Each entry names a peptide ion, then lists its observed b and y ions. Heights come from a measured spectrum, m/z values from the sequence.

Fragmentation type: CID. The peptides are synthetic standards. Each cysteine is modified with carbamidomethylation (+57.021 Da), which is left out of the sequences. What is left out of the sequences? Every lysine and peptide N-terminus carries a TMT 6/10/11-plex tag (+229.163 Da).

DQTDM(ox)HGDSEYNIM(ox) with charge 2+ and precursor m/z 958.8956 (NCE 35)
mass=681.277 | rel_int=9 | ann=b10^2; mass=689.330 | rel_int=23 | ann=b4; mass=762.809 | rel_int=9 | ann=b11^2
mass=772.318 | rel_int=5 | ann=y6; mass=819.831 | rel_int=73 | ann=b12^2; mass=836.366 | rel_int=9 | ann=b5
mass=876.373 | rel_int=100 | ann=b13^2; mass=887.345 | rel_int=9 | ann=y7; mass=944.367 | rel_int=5 | ann=y8
mass=973.425 | rel_int=5 | ann=b6; mass=1081.426 | rel_int=5 | ann=y9; mass=1145.473 | rel_int=9 | ann=b8
mass=1228.461 | rel_int=5 | ann=y10; mass=1361.548 | rel_int=5 | ann=b10; mass=1524.611 | rel_int=5 | ann=b11

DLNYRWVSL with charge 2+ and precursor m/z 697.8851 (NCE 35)
mass=219.134 | rel_int=5 | ann=y2; mass=345.197 | rel_int=64 | ann=b1; mass=446.248 | rel_int=97 | ann=b5^2
mass=458.281 | rel_int=21 | ann=b2; mass=504.282 | rel_int=2 | ann=y4; mass=525.790 | rel_int=12 | ann=y8^2
mass=539.288 | rel_int=34 | ann=b6^2; mass=572.324 | rel_int=36 | ann=b3; mass=588.822 | rel_int=96 | ann=b7^2
mass=632.338 | rel_int=100 | ann=b8^2; mass=660.383 | rel_int=14 | ann=y5; mass=735.387 | rel_int=23 | ann=b4
mass=823.446 | rel_int=16 | ann=y6; mass=891.489 | rel_int=13 | ann=b5; mass=937.489 | rel_int=36 | ann=y7
mass=1050.573 | rel_int=79 | ann=y8; mass=1077.568 | rel_int=3 | ann=b6; mass=1176.636 | rel_int=7 | ann=b7
mass=1263.668 | rel_int=1 | ann=b8

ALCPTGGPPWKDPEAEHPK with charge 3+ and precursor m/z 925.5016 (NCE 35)
mass=301.207 | rel_int=4 | ann=b1; mass=376.276 | rel_int=6 | ann=y1; mass=414.291 | rel_int=5 | ann=b2
mass=473.328 | rel_int=39 | ann=y2; mass=518.785 | rel_int=7 | ann=y7^2; mass=574.322 | rel_int=15 | ann=b3
mass=576.298 | rel_int=1 | ann=y8^2; mass=610.387 | rel_int=7 | ann=y3; mass=671.375 | rel_int=1 | ann=b4
mass=739.430 | rel_int=3 | ann=y4; mass=754.927 | rel_int=3 | ann=y9^2; mass=772.422 | rel_int=3 | ann=b5
mass=810.467 | rel_int=8 | ann=y5; mass=812.458 | rel_int=15 | ann=b11^2; mass=829.444 | rel_int=4 | ann=b6
mass=847.967 | rel_int=4 | ann=y10^2; mass=869.971 | rel_int=100 | ann=b12^2; mass=886.465 | rel_int=10 | ann=b7
mass=896.493 | rel_int=3 | ann=y11^2; mass=945.020 | rel_int=5 | ann=y12^2; mass=973.530 | rel_int=5 | ann=y13^2
mass=983.518 | rel_int=10 | ann=b8; mass=1002.041 | rel_int=3 | ann=y14^2; mass=1018.537 | rel_int=4 | ann=b15^2
mass=1036.562 | rel_int=69 | ann=y7; mass=1052.565 | rel_int=2 | ann=y15^2; mass=1083.059 | rel_int=23 | ann=b16^2
mass=1101.091 | rel_int=29 | ann=y16^2; mass=1151.589 | rel_int=44 | ann=y8; mass=1181.107 | rel_int=6 | ann=y17^2
mass=1200.115 | rel_int=1 | ann=b18^2; mass=1237.649 | rel_int=7 | ann=y18^2; mass=1266.650 | rel_int=2 | ann=b10
mass=1694.927 | rel_int=2 | ann=y10; mass=1738.935 | rel_int=5 | ann=b12

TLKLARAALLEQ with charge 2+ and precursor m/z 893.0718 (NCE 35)
mass=331.218 | rel_int=1 | ann=b1; mass=444.302 | rel_int=1 | ann=b2; mass=571.395 | rel_int=7 | ann=b6^2
mass=606.913 | rel_int=5 | ann=b7^2; mass=642.432 | rel_int=15 | ann=b8^2; mass=698.974 | rel_int=40 | ann=b9^2
mass=727.966 | rel_int=3 | ann=y11^2; mass=755.516 | rel_int=30 | ann=b10^2; mass=800.462 | rel_int=4 | ann=y7
mass=801.560 | rel_int=7 | ann=b3; mass=820.037 | rel_int=100 | ann=b11^2; mass=871.500 | rel_int=7 | ann=y8
mass=914.644 | rel_int=3 | ann=b4; mass=984.584 | rel_int=5 | ann=y9; mass=985.681 | rel_int=5 | ann=b5
mass=1141.782 | rel_int=1 | ann=b6; mass=1283.856 | rel_int=3 | ann=b8; mass=1341.842 | rel_int=3 | ann=y10
mass=1396.940 | rel_int=4 | ann=b9; mass=1454.926 | rel_int=3 | ann=y11; mass=1510.025 | rel_int=3 | ann=b10
mass=1639.067 | rel_int=1 | ann=b11

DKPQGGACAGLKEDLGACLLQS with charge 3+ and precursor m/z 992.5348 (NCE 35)
mass=345.197 | rel_int=12 | ann=b1; mass=351.731 | rel_int=2 | ann=b2^2; mass=464.287 | rel_int=2 | ann=b4^2
mass=521.308 | rel_int=2 | ann=b6^2; mass=556.827 | rel_int=5 | ann=b7^2; mass=636.842 | rel_int=10 | ann=b8^2
mass=672.361 | rel_int=5 | ann=b9^2; mass=700.871 | rel_int=7 | ann=b10^2; mass=702.455 | rel_int=7 | ann=b2
mass=748.366 | rel_int=2 | ann=y7; mass=757.414 | rel_int=10 | ann=b11^2; mass=861.450 | rel_int=14 | ann=y8
mass=927.566 | rel_int=5 | ann=b4; mass=936.042 | rel_int=29 | ann=b12^2; mass=1000.564 | rel_int=10 | ann=b13^2
mass=1041.609 | rel_int=5 | ann=b6; mass=1058.077 | rel_int=100 | ann=b14^2; mass=1105.519 | rel_int=2 | ann=y10
mass=1112.646 | rel_int=5 | ann=b7; mass=1114.619 | rel_int=40 | ann=b15^2; mass=1137.575 | rel_int=5 | ann=y20^2
mass=1143.130 | rel_int=26 | ann=b16^2; mass=1178.649 | rel_int=45 | ann=b17^2; mass=1258.664 | rel_int=17 | ann=b18^2
mass=1315.206 | rel_int=45 | ann=b19^2; mass=1316.204 | rel_int=48 | ann=y21^2; mass=1343.714 | rel_int=2 | ann=b9
mass=1371.748 | rel_int=69 | ann=b20^2; mass=1400.736 | rel_int=5 | ann=b10; mass=1462.777 | rel_int=2 | ann=y11

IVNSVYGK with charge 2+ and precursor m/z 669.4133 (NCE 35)
mass=343.254 | rel_int=62 | ann=b1; mass=376.276 | rel_int=23 | ann=y1; mass=433.297 | rel_int=42 | ann=y2
mass=442.323 | rel_int=40 | ann=b2; mass=556.366 | rel_int=32 | ann=b3; mass=596.361 | rel_int=88 | ann=y3
mass=643.398 | rel_int=33 | ann=b4; mass=695.429 | rel_int=28 | ann=y4; mass=742.466 | rel_int=44 | ann=b5
mass=782.461 | rel_int=41 | ann=y5; mass=896.504 | rel_int=73 | ann=y6; mass=905.529 | rel_int=26 | ann=b6
mass=962.551 | rel_int=11 | ann=b7; mass=995.572 | rel_int=100 | ann=y7